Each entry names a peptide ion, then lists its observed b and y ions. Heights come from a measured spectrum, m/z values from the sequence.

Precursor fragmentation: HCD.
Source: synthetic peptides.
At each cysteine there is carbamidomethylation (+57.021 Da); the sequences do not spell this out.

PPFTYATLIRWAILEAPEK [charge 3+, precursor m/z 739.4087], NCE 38
147.113 : 33% "y1"
195.113 : 8% "b2"
276.155 : 17% "y2"
342.181 : 10% "b3"
373.208 : 100% "y3"
443.229 : 7% "b4"
444.245 : 40% "y4"
573.288 : 6% "y5"
580.827 : 3% "b10^2"
606.292 : 3% "b5"
673.866 : 3% "b11^2"
677.329 : 4% "b6"
686.372 : 8% "y6"
709.385 : 19% "b12^2"
765.927 : 24% "b13^2"
770.448 : 5% "y13^2"
778.377 : 4% "b7"
799.456 : 3% "y7"
805.967 : 8% "y14^2"
822.469 : 13% "b14^2"
870.493 : 3% "y8"
886.990 : 28% "b15^2"
887.499 : 42% "y15^2"
891.461 : 3% "b8"
922.509 : 10% "b16^2"
938.022 : 14% "y16^2"
1004.545 : 1% "b9"
1011.557 : 8% "y17^2"
1056.572 : 2% "y9"
1060.083 : 6% "y18^2"
1212.674 : 2% "y10"
1417.763 : 2% "b12"
1530.847 : 2% "b13"

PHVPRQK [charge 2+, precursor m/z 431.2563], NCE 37
147.113 : 3% "y1"
235.119 : 100% "b2"
275.171 : 2% "y2"
334.187 : 7% "b3"
382.730 : 9% "y6^2"
431.272 : 3% "y3"
528.325 : 93% "y4"
627.394 : 52% "y5"
764.453 : 16% "y6"

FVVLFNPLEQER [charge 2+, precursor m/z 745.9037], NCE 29
175.119 : 7% "y1"
247.144 : 73% "b2"
304.162 : 3% "y2"
346.213 : 49% "b3"
386.203 : 8% "y6^2"
432.220 : 8% "y3"
443.225 : 4% "y7^2"
459.297 : 9% "b4"
516.759 : 2% "y8^2"
561.263 : 6% "y4"
573.301 : 2% "y9^2"
606.365 : 4% "b5"
622.835 : 4% "y10^2"
674.347 : 5% "y5"
720.408 : 2% "b6"
771.400 : 98% "y6"
885.442 : 71% "y7"
1032.511 : 100% "y8"
1145.595 : 58% "y9"
1244.663 : 40% "y10"
1316.688 : 1% "b11"
1343.732 : 1% "y11"